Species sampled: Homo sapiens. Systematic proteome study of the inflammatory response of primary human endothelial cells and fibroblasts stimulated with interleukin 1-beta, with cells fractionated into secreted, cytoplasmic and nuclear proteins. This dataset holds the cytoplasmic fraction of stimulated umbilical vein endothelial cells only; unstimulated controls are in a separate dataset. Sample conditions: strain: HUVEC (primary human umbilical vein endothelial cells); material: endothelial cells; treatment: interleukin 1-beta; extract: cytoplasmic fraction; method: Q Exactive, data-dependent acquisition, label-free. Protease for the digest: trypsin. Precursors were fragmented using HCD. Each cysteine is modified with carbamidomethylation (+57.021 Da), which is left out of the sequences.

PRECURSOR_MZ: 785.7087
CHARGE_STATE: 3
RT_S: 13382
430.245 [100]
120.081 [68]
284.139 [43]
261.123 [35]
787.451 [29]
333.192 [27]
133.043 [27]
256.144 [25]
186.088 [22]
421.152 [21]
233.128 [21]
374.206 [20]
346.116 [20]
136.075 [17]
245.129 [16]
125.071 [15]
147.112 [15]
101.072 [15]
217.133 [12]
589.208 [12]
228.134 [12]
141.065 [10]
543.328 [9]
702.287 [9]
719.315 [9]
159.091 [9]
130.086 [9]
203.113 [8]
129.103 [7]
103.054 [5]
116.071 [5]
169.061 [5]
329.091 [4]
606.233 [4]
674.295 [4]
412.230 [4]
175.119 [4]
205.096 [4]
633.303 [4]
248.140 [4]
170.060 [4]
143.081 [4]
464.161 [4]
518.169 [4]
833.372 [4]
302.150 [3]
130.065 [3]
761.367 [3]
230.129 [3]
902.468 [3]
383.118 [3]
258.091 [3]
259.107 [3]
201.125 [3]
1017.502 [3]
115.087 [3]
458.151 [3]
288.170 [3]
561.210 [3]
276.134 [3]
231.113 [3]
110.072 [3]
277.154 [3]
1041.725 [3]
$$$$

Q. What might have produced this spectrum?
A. ANCPYIVQFGSTDDPFLPWK (confident)

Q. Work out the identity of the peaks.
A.
430.245	y3
120.081	Imm-F
284.139	int PW
261.123	int PY
787.451	y6
333.192	y2
133.043	Imm-C(cam)
256.144	int PW-CO
186.088	b2
421.152	int CPY
233.128	int PY-CO
374.206	int PYI
346.116	b3
136.075	Imm-Y
245.129	int PF
147.112	y1
101.072	Imm-Q
217.133	int PF-CO
589.208	b5-NH3
228.134	int VQ
543.328	y4
702.287	b6-NH3
719.315	b6
159.091	Imm-W
130.086	y1-NH3
129.103	y1-H2O
169.061	b2-NH3
329.091	b3-NH3
606.233	b5
412.230	y3-H2O
205.096	int FG
248.140	int QF-CO
902.468	y7
258.091	int CP
1017.502	y8
276.134	int QF
277.154	int YI

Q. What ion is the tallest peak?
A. m/z 430.245 is due to y3, that is, the last 3 residues (PWK), charge 1+.

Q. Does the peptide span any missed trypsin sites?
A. It has none.

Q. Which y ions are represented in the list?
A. y1, y2, y3, y4, y6, y7 and y8.

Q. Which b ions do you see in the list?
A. b2, b3, b5 and b6.